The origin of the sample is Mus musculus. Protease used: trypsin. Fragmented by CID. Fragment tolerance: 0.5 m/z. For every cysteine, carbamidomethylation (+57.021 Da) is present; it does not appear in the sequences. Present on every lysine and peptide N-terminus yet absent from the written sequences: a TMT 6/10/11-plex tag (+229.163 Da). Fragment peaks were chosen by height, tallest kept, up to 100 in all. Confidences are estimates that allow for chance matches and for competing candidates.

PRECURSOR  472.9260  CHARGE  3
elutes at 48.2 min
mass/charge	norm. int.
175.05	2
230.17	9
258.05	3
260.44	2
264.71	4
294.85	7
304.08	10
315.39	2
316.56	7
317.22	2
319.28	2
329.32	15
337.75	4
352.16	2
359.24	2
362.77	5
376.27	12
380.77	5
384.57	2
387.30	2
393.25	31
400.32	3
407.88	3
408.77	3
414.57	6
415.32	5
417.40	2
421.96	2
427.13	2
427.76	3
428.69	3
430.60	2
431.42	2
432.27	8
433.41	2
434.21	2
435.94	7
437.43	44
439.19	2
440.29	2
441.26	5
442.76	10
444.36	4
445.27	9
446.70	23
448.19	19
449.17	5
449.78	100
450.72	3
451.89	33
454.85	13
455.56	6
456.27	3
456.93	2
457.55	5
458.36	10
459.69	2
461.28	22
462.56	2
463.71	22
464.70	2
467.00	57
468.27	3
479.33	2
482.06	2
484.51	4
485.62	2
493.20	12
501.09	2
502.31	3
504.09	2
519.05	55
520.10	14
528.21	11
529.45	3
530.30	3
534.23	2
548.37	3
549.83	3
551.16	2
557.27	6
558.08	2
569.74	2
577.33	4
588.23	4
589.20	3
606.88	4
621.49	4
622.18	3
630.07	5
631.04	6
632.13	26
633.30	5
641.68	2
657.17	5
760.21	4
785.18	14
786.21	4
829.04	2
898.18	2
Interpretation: GLQEQLSQER, 99%
PTMs: only the fixed ones | Calculated mass: 1415.7571 Da | Precursor error: -0.7 ppm | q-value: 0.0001 | Protein match: Microtubule cross-linking factor 2 (Mtcl2, E1U8D0) | Protein positions: 832-841 | Neutral mass: 1415.756 Da | Order not fixed by the main ion series: G1-Q3, E9-R10
Fragment assignments: 304.08 (y2); 316.56 (y5^2+); 393.25 (b5^2+); 432.27 (y3); 433.41 (y3 iso1); 445.27 (y7^2+); 449.78 (b6^2+); 467.00 (prec-18^3+); 493.20 (b7^2+); 519.05 (y4); 520.10 (y4 iso1); 528.21 (b3); 632.13 (y5); 633.30 (y5 iso1); 657.17 (b4); 760.21 (y6); 785.18 (b5); 786.21 (b5 iso1)